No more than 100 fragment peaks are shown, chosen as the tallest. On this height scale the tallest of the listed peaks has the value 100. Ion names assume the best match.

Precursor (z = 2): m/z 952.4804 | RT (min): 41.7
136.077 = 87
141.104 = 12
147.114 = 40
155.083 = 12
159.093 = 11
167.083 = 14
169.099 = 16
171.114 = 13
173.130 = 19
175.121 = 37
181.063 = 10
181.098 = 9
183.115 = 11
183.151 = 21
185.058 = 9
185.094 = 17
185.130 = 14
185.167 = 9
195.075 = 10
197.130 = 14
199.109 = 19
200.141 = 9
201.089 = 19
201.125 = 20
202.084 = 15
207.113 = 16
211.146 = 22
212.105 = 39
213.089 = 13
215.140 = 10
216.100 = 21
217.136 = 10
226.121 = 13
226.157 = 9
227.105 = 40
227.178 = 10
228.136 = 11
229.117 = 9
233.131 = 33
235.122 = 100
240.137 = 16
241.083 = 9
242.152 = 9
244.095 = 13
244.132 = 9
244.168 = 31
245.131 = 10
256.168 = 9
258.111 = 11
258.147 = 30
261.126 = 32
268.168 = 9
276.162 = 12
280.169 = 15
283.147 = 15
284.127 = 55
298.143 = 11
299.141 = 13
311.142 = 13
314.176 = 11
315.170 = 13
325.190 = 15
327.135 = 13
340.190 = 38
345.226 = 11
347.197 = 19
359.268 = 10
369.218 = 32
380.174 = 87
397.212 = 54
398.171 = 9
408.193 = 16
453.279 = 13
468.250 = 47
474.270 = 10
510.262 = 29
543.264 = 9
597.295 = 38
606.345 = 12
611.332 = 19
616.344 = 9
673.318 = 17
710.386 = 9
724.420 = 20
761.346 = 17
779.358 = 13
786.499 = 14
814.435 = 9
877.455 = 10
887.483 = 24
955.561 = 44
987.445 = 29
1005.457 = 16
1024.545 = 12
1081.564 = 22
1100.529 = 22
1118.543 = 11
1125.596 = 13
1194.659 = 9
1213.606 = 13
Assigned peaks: 136.077 (immonium Y); 147.114 (y1+); 235.122 (b2+); 258.147 (y2-H2O+); 276.162 (y2+); 298.143 (int(APE)); 340.190 (int(PEL)); 347.197 (y3+); 380.174 (b3-H2O+); 408.193 (int(PYF)); 453.279 (int(PELL)); 510.262 (y4+); 616.344 (int(PELLY)); 761.346 (b6-H2O+); 779.358 (b6+); 987.445 (b8-H2O+); 1005.457 (b8+); 1100.529 (b9-H2O+); 1118.543 (b9+); 1125.596 (y9+)
Top candidate: HPYFYAPELLYYAEK
Confidence: 0.99
PTMs: none
Elemental formula: C95H126N18O24
Calculated monoisotopic mass: 1902.9192 Da
Backbone bonds with an ion: 8 of 14
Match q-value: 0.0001
Observed mass: 1902.946 Da
Residues the ladder does not order: H1-P2, Y3-A6, P7-E8, L10-Y11

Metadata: Organisms in this study: Rattus norvegicus and Cavia porcellus. Sample conditions: run type: fraction series; material: cochlea (whole tissue); health: healthy; extract: SDS-PAGE in-gel trypsin digest; fraction: gel slice 4. The digesting enzyme was trypsin. Instrument used: Q Exactive. Fragmentation used: HCD.